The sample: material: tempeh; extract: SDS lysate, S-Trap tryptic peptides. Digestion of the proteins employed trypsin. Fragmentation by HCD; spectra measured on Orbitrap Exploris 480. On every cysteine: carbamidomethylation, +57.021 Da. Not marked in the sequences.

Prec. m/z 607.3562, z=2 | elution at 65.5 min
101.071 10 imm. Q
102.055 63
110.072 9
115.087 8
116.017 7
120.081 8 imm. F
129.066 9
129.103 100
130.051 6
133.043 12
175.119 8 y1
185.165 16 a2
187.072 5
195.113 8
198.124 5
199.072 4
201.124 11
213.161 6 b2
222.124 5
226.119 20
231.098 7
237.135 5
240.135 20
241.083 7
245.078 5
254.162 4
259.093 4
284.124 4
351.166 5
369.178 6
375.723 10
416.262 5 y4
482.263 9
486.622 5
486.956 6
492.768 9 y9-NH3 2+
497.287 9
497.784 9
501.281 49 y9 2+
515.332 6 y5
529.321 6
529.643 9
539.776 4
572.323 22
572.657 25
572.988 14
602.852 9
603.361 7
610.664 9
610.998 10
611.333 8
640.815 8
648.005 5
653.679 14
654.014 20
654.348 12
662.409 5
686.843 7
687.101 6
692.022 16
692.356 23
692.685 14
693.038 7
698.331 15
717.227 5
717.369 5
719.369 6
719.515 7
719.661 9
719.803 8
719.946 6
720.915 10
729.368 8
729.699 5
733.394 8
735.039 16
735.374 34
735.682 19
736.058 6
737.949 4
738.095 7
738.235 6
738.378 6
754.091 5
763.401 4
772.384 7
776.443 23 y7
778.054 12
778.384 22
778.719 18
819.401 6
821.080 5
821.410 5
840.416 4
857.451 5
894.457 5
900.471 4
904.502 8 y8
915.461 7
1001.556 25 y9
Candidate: IVPQNFVVAAR (0.99)
Theoretical neutral mass: 1212.6979 Da | Cleavages seen: 6 of 10 | Termini: one end was not made by the enzyme | Order not fixed by the main ion series: I1-V2, N5-F6, V8-A10